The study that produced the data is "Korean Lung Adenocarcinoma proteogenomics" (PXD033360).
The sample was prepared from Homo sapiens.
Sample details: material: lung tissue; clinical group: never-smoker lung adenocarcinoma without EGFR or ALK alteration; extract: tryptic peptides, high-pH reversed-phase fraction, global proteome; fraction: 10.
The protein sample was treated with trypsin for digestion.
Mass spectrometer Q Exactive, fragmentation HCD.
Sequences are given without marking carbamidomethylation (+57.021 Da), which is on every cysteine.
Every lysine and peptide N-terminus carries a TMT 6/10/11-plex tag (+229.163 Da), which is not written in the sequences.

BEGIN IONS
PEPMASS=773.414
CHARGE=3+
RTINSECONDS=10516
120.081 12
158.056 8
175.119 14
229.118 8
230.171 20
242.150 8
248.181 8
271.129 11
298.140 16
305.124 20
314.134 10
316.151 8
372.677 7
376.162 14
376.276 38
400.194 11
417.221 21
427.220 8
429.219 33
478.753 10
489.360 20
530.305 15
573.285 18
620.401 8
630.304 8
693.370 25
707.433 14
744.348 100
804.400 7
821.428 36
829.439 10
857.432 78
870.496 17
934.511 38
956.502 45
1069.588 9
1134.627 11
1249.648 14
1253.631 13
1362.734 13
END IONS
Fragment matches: 175.119 y1+ +R; 417.221 y3+ +NQ; 530.305 y4+ +I; 693.370 y5+ +Y; 821.428 y6+ +Q; 934.511 y7+ +L; 1134.627 y9+ +SL; 1249.648 y10+ +D; 1362.734 y11+ +I; 573.285 b3+ +NND; 630.304 b4+ +G; 744.348 b5+ +N; 857.432 b6+ +L; 956.502 b7+ +V; 1069.588 b8+ +I; 400.194 y3-NH3+; 804.400 y6-NH3+; 1253.631 b10-H2O+; 829.439 a6+; 229.118 ID internal; 242.150 LQ internal; 298.140 IDS-H2O internal; 316.151 IDS internal; 230.171 tag ion
Hits:
* NNDGNLVIDSLLQYINQR (confidence 99%)
Molecular formula: C97[13C]4H165N28[15N]O33 | Theoretical neutral mass: 2317.2229 Da | Bond coverage: 13 of 17 | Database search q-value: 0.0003 | Protein: Mesoderm-specific transcript homolog protein (MEST, Q5EB52) | Location: 241-258 | Protein's organism: Homo sapiens | Order not fixed by the main ion series: N1-D3, S10-L11, N16-Q17